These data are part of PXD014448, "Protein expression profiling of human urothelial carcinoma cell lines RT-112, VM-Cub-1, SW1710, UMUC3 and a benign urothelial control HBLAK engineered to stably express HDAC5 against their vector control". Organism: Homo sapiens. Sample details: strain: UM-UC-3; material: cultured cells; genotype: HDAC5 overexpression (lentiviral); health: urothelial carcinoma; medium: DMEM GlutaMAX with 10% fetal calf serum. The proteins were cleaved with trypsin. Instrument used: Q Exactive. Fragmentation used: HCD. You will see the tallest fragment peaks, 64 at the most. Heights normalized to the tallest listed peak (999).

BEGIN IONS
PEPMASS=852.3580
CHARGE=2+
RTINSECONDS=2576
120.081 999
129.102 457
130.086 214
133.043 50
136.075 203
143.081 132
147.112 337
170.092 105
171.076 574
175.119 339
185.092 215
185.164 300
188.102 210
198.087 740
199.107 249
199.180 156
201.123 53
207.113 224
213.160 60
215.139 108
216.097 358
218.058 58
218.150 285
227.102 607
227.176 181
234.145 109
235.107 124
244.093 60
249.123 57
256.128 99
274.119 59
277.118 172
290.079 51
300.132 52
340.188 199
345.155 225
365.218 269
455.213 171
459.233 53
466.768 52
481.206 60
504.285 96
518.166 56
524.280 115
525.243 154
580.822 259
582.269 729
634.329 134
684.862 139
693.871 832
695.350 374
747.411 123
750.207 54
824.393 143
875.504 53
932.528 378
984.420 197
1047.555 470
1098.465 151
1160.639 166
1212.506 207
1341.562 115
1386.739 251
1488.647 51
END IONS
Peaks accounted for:
120.081 imm F
129.102 y(1)-H2O
130.086 y(1)-NH3
133.043 imm C(cam)
147.112 y(1)
188.102 a(2)
198.087 b(2)-H2O
201.123 y(2)-NH3
207.113 internal-SF-CO
216.097 b(2)
218.058 internal-GC(cam)
218.150 y(2)
235.107 internal-SF
244.093 internal-EN
249.123 internal-FE-CO
277.118 internal-FE
290.079 internal-C(cam)E
345.155 b(3)-H2O
365.218 y(3)
518.166 internal-ENNC(cam)
525.243 y(4)
582.269 y(5)
695.350 y(6)
824.393 y(7)
984.420 y(8)
1098.465 y(9)
1212.506 y(10)
1341.562 y(11)
What it could be:
1. (cam)-ASFENNC(cam)EIGC(cam)FAK (likely)